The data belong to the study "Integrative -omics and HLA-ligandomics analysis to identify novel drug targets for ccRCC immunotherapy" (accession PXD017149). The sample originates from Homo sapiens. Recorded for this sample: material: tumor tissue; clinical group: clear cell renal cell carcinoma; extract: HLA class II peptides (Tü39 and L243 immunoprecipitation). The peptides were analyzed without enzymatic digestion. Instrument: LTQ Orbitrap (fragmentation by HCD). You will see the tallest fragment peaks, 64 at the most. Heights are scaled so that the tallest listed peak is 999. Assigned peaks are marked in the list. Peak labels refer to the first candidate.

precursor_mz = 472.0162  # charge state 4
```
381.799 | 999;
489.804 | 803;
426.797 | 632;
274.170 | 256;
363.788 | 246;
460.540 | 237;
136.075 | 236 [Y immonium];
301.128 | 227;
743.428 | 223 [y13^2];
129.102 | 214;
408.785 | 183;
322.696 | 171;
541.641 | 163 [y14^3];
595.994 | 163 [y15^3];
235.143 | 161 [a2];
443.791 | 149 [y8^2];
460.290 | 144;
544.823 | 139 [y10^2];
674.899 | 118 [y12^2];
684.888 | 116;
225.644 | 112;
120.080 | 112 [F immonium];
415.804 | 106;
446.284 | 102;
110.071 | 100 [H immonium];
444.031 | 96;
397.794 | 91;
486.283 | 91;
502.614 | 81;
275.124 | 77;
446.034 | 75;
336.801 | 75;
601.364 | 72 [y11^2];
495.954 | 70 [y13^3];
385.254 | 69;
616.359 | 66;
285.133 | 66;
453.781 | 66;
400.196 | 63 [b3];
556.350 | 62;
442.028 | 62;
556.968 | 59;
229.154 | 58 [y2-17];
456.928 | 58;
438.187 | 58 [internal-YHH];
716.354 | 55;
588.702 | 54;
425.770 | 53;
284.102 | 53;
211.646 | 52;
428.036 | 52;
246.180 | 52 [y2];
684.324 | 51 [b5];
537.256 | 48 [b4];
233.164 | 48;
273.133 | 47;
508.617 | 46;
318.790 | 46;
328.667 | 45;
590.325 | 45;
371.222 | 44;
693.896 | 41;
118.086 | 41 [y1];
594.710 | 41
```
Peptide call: VYHHFISDGVRKSLKV 99%
Elemental formula: C87H137N25O22
Precursor error: -0.7 ppm
Intensity explained: 25%
Cleavages seen: 9 of 15
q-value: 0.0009
Protein's organism: Homo sapiens
Measured neutral mass: 1884.036 Da
Order not shown by the fragments: S7-D8, G9-L14